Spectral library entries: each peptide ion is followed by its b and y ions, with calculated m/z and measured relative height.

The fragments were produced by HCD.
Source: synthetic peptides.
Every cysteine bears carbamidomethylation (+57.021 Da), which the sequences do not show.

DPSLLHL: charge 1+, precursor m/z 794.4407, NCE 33
269.161(100) y2
300.119(16) b3
382.245(21) y3
413.203(16) b4
495.329(5) y4
526.287(23) b5
582.361(5) y5
663.346(18) b6
679.414(50) y6

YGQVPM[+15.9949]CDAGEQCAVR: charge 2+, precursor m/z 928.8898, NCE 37
175.119(19) y1
221.092(24) b2
274.187(4) y2
345.224(6) y3
349.151(100) b3
448.219(6) b4
505.255(10) y4
633.314(24) y5
656.758(1) y11++
705.284(19) y12++
754.818(1) y13++
762.356(6) y6
819.378(31) y7
890.415(67) y8
1005.442(24) y9
1165.472(43) y10
1312.508(3) y11
1409.561(20) y12

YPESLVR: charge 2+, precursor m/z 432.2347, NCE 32
175.119(13) y1
261.123(7) b2
274.187(5) y2
350.703(100) y6++
387.271(5) y3
474.303(73) y4
603.346(97) y5
700.399(73) y6

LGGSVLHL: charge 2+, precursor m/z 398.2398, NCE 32
132.102(3) y1
171.113(19) b2
228.134(3) b3
269.161(100) y2
315.166(2) b4
382.245(21) y3
414.235(5) b5
481.313(4) y4
568.345(3) y5
625.367(12) y6
664.378(9) b7
682.388(53) y7

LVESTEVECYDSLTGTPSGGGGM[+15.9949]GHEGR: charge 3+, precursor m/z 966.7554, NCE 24
213.160(65) b2
232.140(6) y2
342.202(24) b3
361.183(7) y3
429.234(7) b4
437.185(4) y9++
465.696(4) y10++
530.282(4) b5
555.263(5) y5
557.738(67) y12++
636.773(12) y14++
659.325(16) b6
687.297(12) y15++
758.393(10) b7
787.355(5) y17++
844.868(17) y18++
887.436(10) b8
926.400(14) y19++
930.385(8) y10
1006.415(37) y20++
1070.937(62) y21++
1114.469(51) y12
1120.471(44) y22++
1184.992(28) y23++
1215.517(4) y13
1235.516(21) y24++
1272.539(12) y14
1279.032(51) y25++
1325.557(5) b11
1343.553(100) y26++
1373.586(10) y15
1573.702(8) y17

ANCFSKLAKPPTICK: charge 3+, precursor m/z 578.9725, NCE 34
147.113(42) y1
186.087(23) b2
307.143(35) y2
309.668(11) y5++
346.118(15) b3
358.194(67) y6++
420.228(7) y3
422.241(3) y7++
521.275(9) y4
559.295(4) b10++
578.350(3) y10++
618.328(52) y5
621.866(6) y11++
695.400(10) y12++
714.887(3) b13++
715.381(100) y6
775.415(10) y13++
821.397(14) b7
843.476(8) y7
892.435(8) b8
914.513(8) y8
1027.597(6) y9

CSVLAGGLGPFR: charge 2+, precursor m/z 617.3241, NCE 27
175.119(2) y1
248.070(21) b2
347.138(55) b3
419.240(5) y3
460.222(13) b4
476.262(18) y4
531.260(7) b5
589.346(5) y5
646.367(13) y6
703.389(88) y7
758.387(2) b8
774.426(100) y8
887.510(82) y9
986.578(29) y10
1073.610(5) y11

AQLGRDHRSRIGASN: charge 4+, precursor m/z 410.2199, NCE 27
133.061(7) y1
200.103(14) b2
442.564(7) y12+++
449.917(1) b12+++
473.596(8) b13+++
480.259(61) y13+++
499.268(100) y9++
502.606(31) b14+++
511.268(8) b9++
522.945(31) y14+++
641.337(31) b6

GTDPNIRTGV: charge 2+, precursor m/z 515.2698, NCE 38
118.086(4) y1
159.076(8) b2
175.108(3) y2
274.103(1) b3
276.155(2) y3
378.722(24) y7++
432.257(18) y4
545.341(21) y5
659.383(45) y6
754.384(1) b7
756.436(100) y7
871.463(8) y8

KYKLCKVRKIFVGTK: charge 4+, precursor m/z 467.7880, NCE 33
147.113(68) y1
248.160(11) y2
292.166(17) b2
305.182(28) y3
404.250(19) y4
411.239(4) b6++
445.936(4) y11+++
483.631(11) y12+++
524.337(13) y9++
526.329(45) y13+++
538.823(6) b8++
540.997(4) b13+++
551.319(13) y5
574.680(13) b14+++
580.683(100) y14+++
588.385(13) y10++
668.400(26) y11++
693.375(4) b5
724.942(77) y12++
732.947(9) b11++
788.990(11) y13++

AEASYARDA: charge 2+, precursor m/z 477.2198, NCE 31
201.087(53) b2
272.124(6) b3
298.145(2) y5++
341.661(1) y6++
361.183(6) y3
432.220(24) y4
593.257(2) b6
595.283(29) y5
682.315(57) y6
753.353(100) y7
864.385(5) b8
882.395(6) y8

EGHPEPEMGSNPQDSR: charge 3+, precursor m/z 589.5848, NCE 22
262.151(10) y2
301.648(63) y5++
324.130(4) b3
358.670(14) y6++
377.178(6) y3
388.664(4) b7++
402.186(3) y7++
430.696(7) y8++
454.184(9) b8++
482.695(19) b9++
496.217(7) y9++
505.237(6) y4
526.211(14) b10++
550.226(6) b5
583.233(21) b11++
602.289(100) y5
609.264(2) y11++
631.759(1) b12++
716.332(16) y6
722.312(1) y13++
753.302(2) b14++
776.321(22) b7
803.364(6) y7
860.386(12) y8
907.361(13) b8
964.383(11) b9
991.426(3) y9
1051.415(9) b10
1165.458(19) b11